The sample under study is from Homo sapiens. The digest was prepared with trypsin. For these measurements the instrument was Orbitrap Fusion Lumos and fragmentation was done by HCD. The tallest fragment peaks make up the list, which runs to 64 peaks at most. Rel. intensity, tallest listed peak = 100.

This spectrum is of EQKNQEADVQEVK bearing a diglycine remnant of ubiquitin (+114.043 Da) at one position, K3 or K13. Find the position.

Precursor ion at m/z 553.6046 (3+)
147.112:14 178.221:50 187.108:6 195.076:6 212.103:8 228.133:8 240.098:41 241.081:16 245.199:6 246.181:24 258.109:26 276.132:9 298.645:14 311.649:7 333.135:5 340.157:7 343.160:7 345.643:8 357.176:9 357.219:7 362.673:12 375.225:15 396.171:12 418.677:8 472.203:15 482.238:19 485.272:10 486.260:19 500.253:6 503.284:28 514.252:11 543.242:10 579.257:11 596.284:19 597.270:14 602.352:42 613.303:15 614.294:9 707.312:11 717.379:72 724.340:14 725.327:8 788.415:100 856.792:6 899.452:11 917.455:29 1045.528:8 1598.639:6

EQK(+114.04)NQEADVQEVK, modified at K3. What is seen for y5 at 602.352, y6 at 717.379 and y7 at 788.415 fits K3 and does not fit K13.

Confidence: 99%
Peak annotations:
* 147.112 = y1
* 228.133 = internal-VQ
* 240.098 = b2-18
* 241.081 = b2-17
* 246.181 = y2
* 258.109 = b2
* 298.645 = b4-18(2+)
* 343.160 = internal-DVQ
* 357.176 = internal-VQE
* 357.219 = y3-18
* 362.673 = b5-18(2+)
* 375.225 = y3
* 472.203 = internal-DVQE
* 482.238 = b3-18
* 485.272 = y4-18
* 486.260 = y4-17
* 500.253 = b3
* 503.284 = y4
* 514.252 = y9-18(2+)
* 596.284 = b4-18
* 597.270 = b4-17
* 602.352 = y5
* 613.303 = internal-QK(+114.04)NQ
* 614.294 = b4
* 707.312 = b11(2+)
* 717.379 = y6
* 724.340 = b5-18
* 725.327 = b5-17
* 788.415 = y7
* 899.452 = y8-18
* 917.455 = y8
* 1045.528 = y9